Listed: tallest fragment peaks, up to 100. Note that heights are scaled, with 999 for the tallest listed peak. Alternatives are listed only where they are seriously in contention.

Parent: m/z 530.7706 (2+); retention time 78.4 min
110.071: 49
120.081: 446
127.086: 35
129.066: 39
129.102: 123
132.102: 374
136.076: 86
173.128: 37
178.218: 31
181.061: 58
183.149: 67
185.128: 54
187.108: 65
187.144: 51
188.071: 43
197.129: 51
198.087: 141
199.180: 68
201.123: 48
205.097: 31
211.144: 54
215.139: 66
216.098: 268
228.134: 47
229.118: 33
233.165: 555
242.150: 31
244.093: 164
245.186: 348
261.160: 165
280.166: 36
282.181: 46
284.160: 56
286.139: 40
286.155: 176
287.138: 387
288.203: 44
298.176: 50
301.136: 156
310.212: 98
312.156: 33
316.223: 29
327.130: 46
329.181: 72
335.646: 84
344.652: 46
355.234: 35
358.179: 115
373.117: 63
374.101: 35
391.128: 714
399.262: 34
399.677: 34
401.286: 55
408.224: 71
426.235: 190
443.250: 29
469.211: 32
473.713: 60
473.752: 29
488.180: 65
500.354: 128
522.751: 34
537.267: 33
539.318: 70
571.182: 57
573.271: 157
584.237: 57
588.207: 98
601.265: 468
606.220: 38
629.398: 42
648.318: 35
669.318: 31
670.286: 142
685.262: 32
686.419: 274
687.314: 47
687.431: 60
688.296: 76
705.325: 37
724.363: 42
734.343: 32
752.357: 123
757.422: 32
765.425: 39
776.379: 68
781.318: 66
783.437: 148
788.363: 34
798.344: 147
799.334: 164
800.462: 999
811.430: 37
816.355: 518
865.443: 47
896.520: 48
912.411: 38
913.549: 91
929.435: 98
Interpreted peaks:
  132.102 y(1) +L
  245.186 y(2) +L
  244.093 b(2) +NE
  391.128 b(3) +M[Oxidation]
  488.180 b(4) +P
  601.265 b(5) +I
  688.296 b(6) +S
  816.355 b(7) +Q
  929.435 b(8) +L
  355.234 y(3)-H2O
  443.250 y(4)-NH3
  327.130 b(3)-CH4SO
  373.117 b(3)-H2O
  374.101 b(3)-NH3
  537.267 b(5)-CH4SO
  584.237 b(5)-NH3
  670.286 b(6)-H2O
  752.357 b(7)-CH4SO
  798.344 b(7)-H2O
  799.334 b(7)-NH3
  865.443 b(8)-CH4SO
  912.411 b(8)-NH3
  216.098 a(2)
  573.271 a(5)
  788.363 a(7)
  280.166 int PIS-H2O
  298.176 int PIS
  329.181 int ISQ
  358.179 int M[Oxidation]PI
  426.235 int PISQ
  539.318 int PISQL
Interpretation: NEM[Oxidation]PISQLL
Match confidence: 0.99
Modified residues: oxidation on M3
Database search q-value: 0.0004
Precursor neutral mass: 1059.527 Da
Probable second peptide in the scan: FLNGEVIRL, 2+, precursor 530.81. Ions: b(2) 261.160, y(2) 288.203, y(3) 401.286, y(4) 500.354, y(5) 629.398, y(6) 686.419, y(7) 800.462, y(8) 913.549

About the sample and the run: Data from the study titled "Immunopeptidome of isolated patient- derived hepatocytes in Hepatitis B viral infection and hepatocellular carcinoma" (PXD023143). The sample was obtained from Homo sapiens. Conditions of this sample: extract: HLA-I bound peptides (immunoprecipitation). No protease was added before measurement. Fragmentation: HCD; instrument: Orbitrap Fusion Lumos.